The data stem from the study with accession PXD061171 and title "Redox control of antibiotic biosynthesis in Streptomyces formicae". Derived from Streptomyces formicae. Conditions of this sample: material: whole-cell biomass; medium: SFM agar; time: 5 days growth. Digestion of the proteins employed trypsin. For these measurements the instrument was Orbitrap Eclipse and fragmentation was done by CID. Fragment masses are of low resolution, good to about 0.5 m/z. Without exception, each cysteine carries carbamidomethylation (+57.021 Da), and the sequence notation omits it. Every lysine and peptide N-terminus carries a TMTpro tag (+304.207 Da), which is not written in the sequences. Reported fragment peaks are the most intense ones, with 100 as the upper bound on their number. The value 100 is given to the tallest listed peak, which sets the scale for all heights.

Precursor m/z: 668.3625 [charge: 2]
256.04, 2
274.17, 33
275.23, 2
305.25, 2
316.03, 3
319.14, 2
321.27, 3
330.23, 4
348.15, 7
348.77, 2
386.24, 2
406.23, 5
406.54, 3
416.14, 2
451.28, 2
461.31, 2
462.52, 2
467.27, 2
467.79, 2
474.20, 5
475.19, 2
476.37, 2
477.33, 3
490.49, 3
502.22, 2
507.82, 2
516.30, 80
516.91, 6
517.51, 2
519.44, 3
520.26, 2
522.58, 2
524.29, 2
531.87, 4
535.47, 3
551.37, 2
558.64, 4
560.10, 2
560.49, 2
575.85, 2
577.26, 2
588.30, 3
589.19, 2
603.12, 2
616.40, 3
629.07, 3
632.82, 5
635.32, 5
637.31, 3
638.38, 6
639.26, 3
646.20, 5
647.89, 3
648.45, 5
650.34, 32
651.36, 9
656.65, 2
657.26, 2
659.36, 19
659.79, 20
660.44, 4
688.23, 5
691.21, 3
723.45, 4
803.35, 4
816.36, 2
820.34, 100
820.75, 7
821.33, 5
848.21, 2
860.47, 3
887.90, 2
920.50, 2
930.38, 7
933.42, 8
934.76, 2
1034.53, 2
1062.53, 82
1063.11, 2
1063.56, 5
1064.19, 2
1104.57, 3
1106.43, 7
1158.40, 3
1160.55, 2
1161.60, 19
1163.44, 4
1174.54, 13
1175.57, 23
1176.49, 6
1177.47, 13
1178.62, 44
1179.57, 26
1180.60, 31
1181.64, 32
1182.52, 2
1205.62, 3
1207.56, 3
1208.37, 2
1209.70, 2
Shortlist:
* TNQGDIEVR (near certain)
Mods: only the fixed ones; Precursor mass error: -0.8 ppm; Bond coverage: 6 of 8; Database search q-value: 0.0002; Protein's organism: Streptomyces formicae; Precursor neutral mass: 1334.710 Da; Residues the ladder does not order: N2-Q3, G4-D5
Assigned peaks: 274.17 y2 | 516.30 y4 | 930.38 y8 | 406.23 b1 | 648.45 b3 | 820.34 b5 | 933.42 b6 | 1062.53 b7 | 1161.60 b8 | 803.35 b5-NH3 | 659.36 precursor-H2O++